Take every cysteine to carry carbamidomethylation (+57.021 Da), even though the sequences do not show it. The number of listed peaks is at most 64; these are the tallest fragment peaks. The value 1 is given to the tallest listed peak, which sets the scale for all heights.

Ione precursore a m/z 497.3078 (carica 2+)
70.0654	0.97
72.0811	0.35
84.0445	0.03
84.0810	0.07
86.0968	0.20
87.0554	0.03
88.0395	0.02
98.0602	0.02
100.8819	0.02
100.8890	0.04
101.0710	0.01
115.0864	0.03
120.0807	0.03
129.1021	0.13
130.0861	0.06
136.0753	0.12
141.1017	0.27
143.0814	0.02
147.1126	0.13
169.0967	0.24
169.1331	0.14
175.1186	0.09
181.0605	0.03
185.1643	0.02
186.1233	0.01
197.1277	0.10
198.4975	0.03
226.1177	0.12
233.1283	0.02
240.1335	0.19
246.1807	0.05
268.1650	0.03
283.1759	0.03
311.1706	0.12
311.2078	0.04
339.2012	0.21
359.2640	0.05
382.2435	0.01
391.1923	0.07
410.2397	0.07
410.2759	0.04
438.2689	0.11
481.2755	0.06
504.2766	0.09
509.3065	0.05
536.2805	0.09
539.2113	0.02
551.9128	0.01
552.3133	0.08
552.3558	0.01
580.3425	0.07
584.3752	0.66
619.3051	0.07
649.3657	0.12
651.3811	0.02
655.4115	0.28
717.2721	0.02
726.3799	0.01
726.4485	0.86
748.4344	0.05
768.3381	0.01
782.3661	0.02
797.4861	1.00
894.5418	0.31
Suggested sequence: VPAAAPQLVK (confidence 0.99)
PTMs: none | Molecular formula: C46H80N12O12 | Monoisotopic mass: 992.6019 Da | Precursor error: -0.8 ppm | Measured neutral mass: 992.601 Da
Fragment annotation:
70.0654	0.97 "immonium P"
72.0811	0.35 "immonium V"
84.0445	0.03 "immonium Q-NH3"
84.0810	0.07 "immonium K-NH3"
86.0968	0.20 "immonium L/I"
87.0554	0.03 "n/a"
88.0395	0.02 "n/a"
98.0602	0.02 "n/a"
100.8819	0.02 "n/a"
100.8890	0.04 "n/a"
101.0710	0.01 "immonium Q"
115.0864	0.03 "int. AA-CO"
120.0807	0.03 "n/a"
129.1021	0.13 "y1-H2O+"
130.0861	0.06 "y1-NH3+"
136.0753	0.12 "n/a"
141.1017	0.27 "int. PA-CO"
143.0814	0.02 "int. AA"
147.1126	0.13 "y1+"
169.0967	0.24 "int. PA"
169.1331	0.14 "a2+"
175.1186	0.09 "n/a"
181.0605	0.03 "n/a"
185.1643	0.02 "n/a"
186.1233	0.01 "n/a"
197.1277	0.10 "b2+"
198.4975	0.03 "n/a"
226.1177	0.12 "int. PQ"
233.1283	0.02 "n/a"
240.1335	0.19 "int. PAA"
246.1807	0.05 "y2+"
268.1650	0.03 "b3+"
283.1759	0.03 "n/a"
311.1706	0.12 "int. PAAA"
311.2078	0.04 "a4+"
339.2012	0.21 "b4+"
359.2640	0.05 "y3+"
382.2435	0.01 "a5+"
391.1923	0.07 "n/a"
410.2397	0.07 "b5+"
410.2759	0.04 "n/a"
438.2689	0.11 "int. PQLV"
481.2755	0.06 "n/a"
504.2766	0.09 "n/a"
509.3065	0.05 "n/a"
536.2805	0.09 "int. PAAAPQ"
539.2113	0.02 "n/a"
551.9128	0.01 "n/a"
552.3133	0.08 "n/a"
552.3558	0.01 "n/a"
580.3425	0.07 "n/a"
584.3752	0.66 "y5+"
619.3051	0.07 "n/a"
649.3657	0.12 "n/a"
651.3811	0.02 "n/a"
655.4115	0.28 "y6+"
717.2721	0.02 "n/a"
726.3799	0.01 "n/a"
726.4485	0.86 "y7+"
748.4344	0.05 "b8+"
768.3381	0.01 "n/a"
782.3661	0.02 "n/a"
797.4861	1.00 "y8+"
894.5418	0.31 "y9+"

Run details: The sample originates from Schistosoma mansoni. Recorded for this sample: material: esophageal fragment of adult worm; time: adult, 45 days after mouse infection. For digestion, trypsin was used. Instrument | Q Exactive HF.